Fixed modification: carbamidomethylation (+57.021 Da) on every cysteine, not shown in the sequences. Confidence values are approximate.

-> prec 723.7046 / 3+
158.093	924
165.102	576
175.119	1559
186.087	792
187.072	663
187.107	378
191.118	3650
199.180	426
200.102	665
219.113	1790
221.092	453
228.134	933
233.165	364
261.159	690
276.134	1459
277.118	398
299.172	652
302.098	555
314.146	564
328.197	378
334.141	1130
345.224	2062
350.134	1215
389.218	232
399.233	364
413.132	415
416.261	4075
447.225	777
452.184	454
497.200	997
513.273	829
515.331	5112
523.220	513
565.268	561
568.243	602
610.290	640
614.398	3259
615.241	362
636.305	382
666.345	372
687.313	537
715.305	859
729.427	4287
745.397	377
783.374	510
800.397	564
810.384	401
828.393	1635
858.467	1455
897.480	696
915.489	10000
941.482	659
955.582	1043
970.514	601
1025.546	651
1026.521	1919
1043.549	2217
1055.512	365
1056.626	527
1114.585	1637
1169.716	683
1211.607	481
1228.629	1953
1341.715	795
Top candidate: AFYGEFLINAQGEDVVAGIR (99%)
PTMs: none; Monoisotopic mass: 2168.0902 Da; Precursor error: +0.8 ppm; Explained intensity: 86%; Bonds covered: 15 of 19; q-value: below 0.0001; Measured neutral mass: 2168.092 Da
Interpreted peaks:
- 915.489: y9+
- 515.331: y5+
- 729.427: y7+
- 416.261: y4+
- 191.118: a2+
- 614.398: y6+
- 1043.549: y10+
- 345.224: y3+
- 1228.629: y12+
- 1026.521: y10-NH3+
- 219.113: b2+
- 1114.585: y11+
- 828.393: b7+
- 175.119: y1+
- 858.467: y8+
- 350.134: YGE internal
- 334.141: GEF internal
- 497.200: FYGE internal
- 228.134: IN internal
- 158.093: y1-NH3+
- 715.305: b6+
- 513.273: y10-H2O++
- 1341.715: y13+
- 186.087: NA internal
- 447.225: GEFL internal
- 897.480: y9-H2O+
- 261.159: FL internal
- 200.102: AQ internal
- 187.072: GE internal
- 941.482: b8+
- 299.172: INA internal
- 1025.546: y10-H2O+
- 568.243: b5+
- 314.146: NAQ internal
- 800.397: a7+
- 302.098: GED internal
- 687.313: a6+
- 1211.607: y12-NH3+
- 221.092: YG internal
- 810.384: b7-H2O+
- 277.118: EF internal
- 328.197: y3-NH3+
- 1055.512: b9+
- 233.165: FL-CO internal
- 399.233: y4-NH3+
Further peaks fit a co-eluting peptide: FQLTPVDVITAIK, charge 2, m/z 722.92; its peaks: b2+ 276.134, b3+ 389.218, y9+ 955.582, y10+ 1056.626, y11+ 1169.716

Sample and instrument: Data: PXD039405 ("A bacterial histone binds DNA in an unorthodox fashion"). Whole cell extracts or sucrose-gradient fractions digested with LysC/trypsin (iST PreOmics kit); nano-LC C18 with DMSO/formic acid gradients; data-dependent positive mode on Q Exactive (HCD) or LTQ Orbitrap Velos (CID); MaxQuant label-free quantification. Recorded for this sample: organism: Bdellovibrio bacteriovorus; material: cells; extract: whole cell extract; method: Q Exactive, HCD, 120 min gradient. Protease: trypsin. Fragmentation technique: HCD.